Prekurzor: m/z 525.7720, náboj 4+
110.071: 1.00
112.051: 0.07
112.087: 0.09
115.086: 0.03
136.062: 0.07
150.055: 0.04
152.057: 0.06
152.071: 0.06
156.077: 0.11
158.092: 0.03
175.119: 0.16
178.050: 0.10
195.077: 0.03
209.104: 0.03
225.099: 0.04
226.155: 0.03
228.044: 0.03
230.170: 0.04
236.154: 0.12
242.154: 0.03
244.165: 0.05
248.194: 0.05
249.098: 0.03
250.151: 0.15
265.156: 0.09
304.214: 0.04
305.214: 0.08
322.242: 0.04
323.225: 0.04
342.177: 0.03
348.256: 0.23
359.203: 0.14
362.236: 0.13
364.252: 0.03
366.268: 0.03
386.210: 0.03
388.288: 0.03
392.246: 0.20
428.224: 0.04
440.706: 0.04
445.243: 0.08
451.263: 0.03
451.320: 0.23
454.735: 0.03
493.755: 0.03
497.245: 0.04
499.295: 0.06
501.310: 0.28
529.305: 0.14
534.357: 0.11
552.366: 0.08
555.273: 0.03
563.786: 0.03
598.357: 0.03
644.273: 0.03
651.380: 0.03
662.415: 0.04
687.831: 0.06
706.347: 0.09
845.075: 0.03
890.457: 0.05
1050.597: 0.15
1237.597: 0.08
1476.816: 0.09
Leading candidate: (+304.21)-GHAGGSHSNQHQM(+15.99)K(+304.21)
Confidence: near certain, 99%
Calculated mass: 2099.0576 Da | Error: +0.6 ppm | Explained intensity: 39% | Backbone bonds with an ion: 9 of 13 | Species: Rattus norvegicus | Precursor neutral mass: 2099.059 Da | Order not shown by the fragments: A3-S6, S8-N9
Assignments:
110.071: 1.00 <H immonium>
112.051: 0.07 <unknown>
112.087: 0.09 <unknown>
115.086: 0.03 <unknown>
136.062: 0.07 <unknown>
150.055: 0.04 <unknown>
152.057: 0.06 <unknown>
152.071: 0.06 <unknown>
156.077: 0.11 <unknown>
158.092: 0.03 <unknown>
175.119: 0.16 <unknown>
178.050: 0.10 <unknown>
195.077: 0.03 <unknown>
209.104: 0.03 <unknown>
225.099: 0.04 <unknown>
226.155: 0.03 <unknown>
228.044: 0.03 <unknown>
230.170: 0.04 <unknown>
236.154: 0.12 <unknown>
242.154: 0.03 <unknown>
244.165: 0.05 <unknown>
248.194: 0.05 <unknown>
249.098: 0.03 <unknown>
250.151: 0.15 <b2++>
265.156: 0.09 <unknown>
304.214: 0.04 <unknown>
305.214: 0.08 <tag ion>
322.242: 0.04 <unknown>
323.225: 0.04 <unknown>
342.177: 0.03 <unknown>
348.256: 0.23 <unknown>
359.203: 0.14 <unknown>
362.236: 0.13 <b1>
364.252: 0.03 <unknown>
366.268: 0.03 <unknown>
386.210: 0.03 <b6++>
388.288: 0.03 <unknown>
392.246: 0.20 <unknown>
428.224: 0.04 <unknown>
440.706: 0.04 <unknown>
445.243: 0.08 <unknown>
451.263: 0.03 <unknown>
451.320: 0.23 <y1>
454.735: 0.03 <b7++>
493.755: 0.03 <unknown>
497.245: 0.04 <unknown>
499.295: 0.06 <b2>
501.310: 0.28 <unknown>
529.305: 0.14 <unknown>
534.357: 0.11 <y2-CH4SO>
552.366: 0.08 <unknown>
555.273: 0.03 <b9++>
563.786: 0.03 <unknown>
598.357: 0.03 <y2>
644.273: 0.03 <unknown>
651.380: 0.03 <unknown>
662.415: 0.04 <y3-CH4SO>
687.831: 0.06 <b11++>
706.347: 0.09 <unknown>
845.075: 0.03 <unknown>
890.457: 0.05 <b7-H2O>
1050.597: 0.15 <unknown>
1237.597: 0.08 <b10>
1476.816: 0.09 <unknown>

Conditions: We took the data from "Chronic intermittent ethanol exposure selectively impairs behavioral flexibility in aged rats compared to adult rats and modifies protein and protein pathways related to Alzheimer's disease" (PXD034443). The sample was taken from Rattus norvegicus. Protease used: trypsin. Tandem mass spectra were obtained on Q Exactive HF.